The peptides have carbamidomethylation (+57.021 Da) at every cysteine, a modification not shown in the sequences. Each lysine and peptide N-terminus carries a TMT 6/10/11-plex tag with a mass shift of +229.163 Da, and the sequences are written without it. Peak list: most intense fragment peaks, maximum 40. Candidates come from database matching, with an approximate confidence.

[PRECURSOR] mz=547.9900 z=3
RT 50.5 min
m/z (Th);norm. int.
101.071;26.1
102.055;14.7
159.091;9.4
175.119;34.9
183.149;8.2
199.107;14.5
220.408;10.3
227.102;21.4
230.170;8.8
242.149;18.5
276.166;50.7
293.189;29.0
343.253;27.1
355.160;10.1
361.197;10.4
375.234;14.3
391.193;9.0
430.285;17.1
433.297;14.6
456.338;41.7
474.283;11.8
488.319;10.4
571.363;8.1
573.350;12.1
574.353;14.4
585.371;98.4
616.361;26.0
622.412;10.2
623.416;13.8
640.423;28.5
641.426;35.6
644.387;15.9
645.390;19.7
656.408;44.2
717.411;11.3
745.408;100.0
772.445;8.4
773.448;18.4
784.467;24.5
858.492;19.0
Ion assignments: 175.12 y1 +R; 375.23 y3 +TV; 488.32 y4 +L; 585.37 y5 +P; 293.19 y5²⁺; 656.41 y6 +A; 784.47 y7 +Q; 343.25 b1 +L; 430.29 b2 +S; 616.36 b3 +W; 745.41 b4 +E; 858.49 b5 +L; 717.41 a4; 242.15 int(LQ); 101.07 Q immonium; 102.06 E immonium; 159.09 W immonium; 230.17 whole tag
Best match: LSWELQAPLTVR [0.99]
Theoretical neutral mass: 1640.9453 Da
Mass error: +1.8 ppm
Share of listed intensity explained: 58%
Backbone bonds with an ion: 10 of 11
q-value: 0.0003
Measured neutral mass: 1640.948 Da
Residues the ladder does not order: T10-V11

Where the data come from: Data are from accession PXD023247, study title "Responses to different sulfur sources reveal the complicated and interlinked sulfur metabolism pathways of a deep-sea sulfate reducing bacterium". The material is from Oceanidesulfovibrio marinus. Sample details: run type: fraction series; strain: CS1; material: cells. Digestion was done with trypsin. Which instrument and fragmentation? Q Exactive Plus and HCD.